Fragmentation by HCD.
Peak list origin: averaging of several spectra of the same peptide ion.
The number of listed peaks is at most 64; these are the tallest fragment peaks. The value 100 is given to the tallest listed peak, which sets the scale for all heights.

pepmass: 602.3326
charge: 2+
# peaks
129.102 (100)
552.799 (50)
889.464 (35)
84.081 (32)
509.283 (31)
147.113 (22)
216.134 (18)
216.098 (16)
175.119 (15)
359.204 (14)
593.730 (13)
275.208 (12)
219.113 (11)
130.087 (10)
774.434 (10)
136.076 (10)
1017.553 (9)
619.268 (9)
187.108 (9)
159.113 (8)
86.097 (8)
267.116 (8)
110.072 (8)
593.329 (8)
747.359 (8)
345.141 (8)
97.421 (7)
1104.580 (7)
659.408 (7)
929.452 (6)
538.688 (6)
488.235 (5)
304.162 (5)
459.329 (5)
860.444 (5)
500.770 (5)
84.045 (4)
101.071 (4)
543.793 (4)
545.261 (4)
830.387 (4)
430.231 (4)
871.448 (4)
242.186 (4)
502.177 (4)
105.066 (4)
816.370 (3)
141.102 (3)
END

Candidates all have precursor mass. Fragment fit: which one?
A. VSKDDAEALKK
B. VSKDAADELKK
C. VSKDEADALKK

Candidate A. Matched b and y ions stand at 15 for A, 12 for B and 13 for C.

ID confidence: almost certain
Assigned peaks: 84.045 (E-H2O immonium), 84.081 (K-NH3 immonium), 86.097 (L/I immonium), 129.102 (y1-H2O), 130.087 (y1-NH3), 147.113 (y1), 159.113 (a2), 187.108 (b2), 216.134 (int(SK)), 242.186 (int(LK)), 275.208 (y2), 430.231 (b4), 459.329 (y4), 500.770 (y9-NH3²⁺), 509.283 (y9²⁺), 543.793 (y10-H2O²⁺), 545.261 (b5), 552.799 (y10²⁺), 593.329 (precursor-H2O²⁺), 659.408 (y6), 774.434 (y7), 816.370 (b8), 871.448 (y8-H2O), 889.464 (y8), 929.452 (b9), 1017.553 (y9), 1104.580 (y10)